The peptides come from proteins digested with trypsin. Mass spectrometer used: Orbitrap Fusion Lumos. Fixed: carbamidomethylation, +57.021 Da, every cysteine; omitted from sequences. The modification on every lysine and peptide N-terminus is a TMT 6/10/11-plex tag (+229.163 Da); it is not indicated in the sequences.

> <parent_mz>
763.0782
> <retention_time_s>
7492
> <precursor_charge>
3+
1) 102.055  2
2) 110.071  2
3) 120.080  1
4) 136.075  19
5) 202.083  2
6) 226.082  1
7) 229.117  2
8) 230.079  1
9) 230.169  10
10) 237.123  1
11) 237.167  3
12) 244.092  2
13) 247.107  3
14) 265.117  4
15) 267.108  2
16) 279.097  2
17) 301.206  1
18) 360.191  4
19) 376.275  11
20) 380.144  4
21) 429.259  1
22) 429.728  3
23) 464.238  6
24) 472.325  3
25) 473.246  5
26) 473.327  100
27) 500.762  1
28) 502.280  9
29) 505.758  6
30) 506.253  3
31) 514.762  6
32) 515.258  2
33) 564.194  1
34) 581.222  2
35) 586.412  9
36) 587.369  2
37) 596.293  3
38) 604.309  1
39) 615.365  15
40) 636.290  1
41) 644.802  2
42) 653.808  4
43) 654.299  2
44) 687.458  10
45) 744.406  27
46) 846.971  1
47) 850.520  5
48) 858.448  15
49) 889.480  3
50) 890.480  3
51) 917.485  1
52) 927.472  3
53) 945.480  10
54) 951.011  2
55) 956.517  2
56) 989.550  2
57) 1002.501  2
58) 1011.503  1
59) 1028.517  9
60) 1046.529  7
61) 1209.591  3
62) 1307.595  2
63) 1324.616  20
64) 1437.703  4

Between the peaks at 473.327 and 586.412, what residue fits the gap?
Gap of 113.085 observed, consistent with residue mass 113.084 for leucine or isoleucine (L/I).

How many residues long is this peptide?
Peptide length = 16 residues.

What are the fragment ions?
376.275 = y1 | 473.327 = y2 | 237.167 = y2++ | 586.412 = y3 | 687.458 = y4 | 850.520 = y5 | 301.206 = b1 | 502.280 = b3 | 615.365 = b4 | 744.406 = b5 | 858.448 = b6 | 945.480 = b7 | 1046.529 = b8 | 1209.591 = b9 | 1324.616 = b10 | 1437.703 = b11 | 927.472 = b7-H2O | 1028.517 = b8-H2O | 1307.595 = b10-NH3 | 587.369 = a4 | 917.485 = a7 | 202.083 = int. SN | 226.082 = int. EN-H2O | 229.117 = int. DL | 237.123 = int. TY-CO | 244.092 = int. EN | 247.107 = int. TY-H2O | 265.117 = int. TY | 279.097 = int. YD | 380.144 = int. TYD | 102.055 = imm(E) | 136.075 = imm(Y) | 230.169 = cleaved tag

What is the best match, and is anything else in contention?
ASNLENSTYDLYTIPK 0.99

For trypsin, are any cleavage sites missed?
None were missed.

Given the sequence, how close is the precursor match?
The mass error is -0.9 ppm, as the calculated m/z is 763.0789.

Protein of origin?
Coatomer subunit alpha (COPA, A0ABI7WVH3), residues 383 to 398.